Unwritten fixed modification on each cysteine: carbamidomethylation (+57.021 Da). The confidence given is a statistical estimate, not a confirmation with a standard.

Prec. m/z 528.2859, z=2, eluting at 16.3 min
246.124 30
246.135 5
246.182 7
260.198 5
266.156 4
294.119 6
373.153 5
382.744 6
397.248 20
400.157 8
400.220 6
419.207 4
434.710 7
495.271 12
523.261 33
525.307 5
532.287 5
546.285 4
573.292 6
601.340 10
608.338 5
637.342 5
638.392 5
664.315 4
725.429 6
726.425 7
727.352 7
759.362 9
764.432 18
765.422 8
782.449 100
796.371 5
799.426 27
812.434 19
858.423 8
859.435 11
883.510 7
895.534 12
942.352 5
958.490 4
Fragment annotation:
ion	m/z
y7	782.449
a2	246.124
y3	397.248
y7-H2O	764.432
y8	895.534
y7-NH3	765.422
b4-H2O	400.157
y6	725.429
y5	638.392
b7	796.371
y4	525.307
y2	260.198
Top candidate: CIGSIQHLK [moderate, 70%]; alternatively CIGSLQHIK [very weak, 10%]; alternatively CLGSIQHLK [very weak, 10%]; alternatively CIGTVQHLK [very weak, 10%]

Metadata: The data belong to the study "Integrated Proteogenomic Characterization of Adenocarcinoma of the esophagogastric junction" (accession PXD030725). Species sampled: Homo sapiens. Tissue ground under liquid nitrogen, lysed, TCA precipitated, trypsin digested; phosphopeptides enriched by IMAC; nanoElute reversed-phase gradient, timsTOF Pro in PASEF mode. Sample conditions: material: esophagogastric junction tissue. The enzyme used for digestion was trypsin.